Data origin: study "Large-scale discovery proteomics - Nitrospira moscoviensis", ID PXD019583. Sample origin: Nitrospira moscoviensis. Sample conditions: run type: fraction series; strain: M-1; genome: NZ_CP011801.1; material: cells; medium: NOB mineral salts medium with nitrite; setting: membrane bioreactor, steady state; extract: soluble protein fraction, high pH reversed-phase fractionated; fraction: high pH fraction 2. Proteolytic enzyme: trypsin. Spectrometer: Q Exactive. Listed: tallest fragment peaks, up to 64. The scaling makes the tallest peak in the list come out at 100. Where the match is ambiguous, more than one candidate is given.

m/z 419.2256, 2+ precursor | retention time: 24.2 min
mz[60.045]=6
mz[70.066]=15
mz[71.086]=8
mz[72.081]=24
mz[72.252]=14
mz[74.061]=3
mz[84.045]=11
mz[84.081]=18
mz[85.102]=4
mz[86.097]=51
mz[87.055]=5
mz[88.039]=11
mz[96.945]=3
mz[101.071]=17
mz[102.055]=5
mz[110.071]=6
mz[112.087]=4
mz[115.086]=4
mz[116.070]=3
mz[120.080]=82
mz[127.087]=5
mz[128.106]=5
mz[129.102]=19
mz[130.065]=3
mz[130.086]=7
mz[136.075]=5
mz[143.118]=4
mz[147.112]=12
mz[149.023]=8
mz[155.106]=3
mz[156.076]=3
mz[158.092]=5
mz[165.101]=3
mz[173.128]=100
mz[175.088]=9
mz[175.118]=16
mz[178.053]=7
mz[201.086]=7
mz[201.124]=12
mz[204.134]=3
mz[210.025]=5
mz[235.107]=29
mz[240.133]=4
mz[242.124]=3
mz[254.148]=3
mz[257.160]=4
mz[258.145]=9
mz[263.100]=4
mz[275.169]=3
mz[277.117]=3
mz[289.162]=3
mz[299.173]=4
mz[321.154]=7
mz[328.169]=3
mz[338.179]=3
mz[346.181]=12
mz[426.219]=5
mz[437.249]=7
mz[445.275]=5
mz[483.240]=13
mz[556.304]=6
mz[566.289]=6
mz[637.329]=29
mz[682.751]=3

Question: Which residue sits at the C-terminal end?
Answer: Arginine, symbol R.

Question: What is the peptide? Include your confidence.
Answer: SIAEVYR
Est. probability: 0.99

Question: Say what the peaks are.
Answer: a1 (60.045), immonium V (72.081), immonium E-H2O (84.045), immonium L/I (86.097), immonium E (102.055), immonium R-NH3 (112.087), immonium Y (136.075), y1-NH3 (158.092), a2 (173.128), y1 (175.118), b2 (201.124), b3-H2O (254.148), y2-NH3 (321.154), y2 (338.179), y3 (437.249), y4 (566.289), y5 (637.329)

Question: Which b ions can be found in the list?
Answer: b2.

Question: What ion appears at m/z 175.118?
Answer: Peak at m/z 175.118, assigned y1: the last residue (R), charge 1+.

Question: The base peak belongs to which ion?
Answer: That's a2 at m/z 173.128, in other words the first 2 residues (SI), charge 1+, minus CO.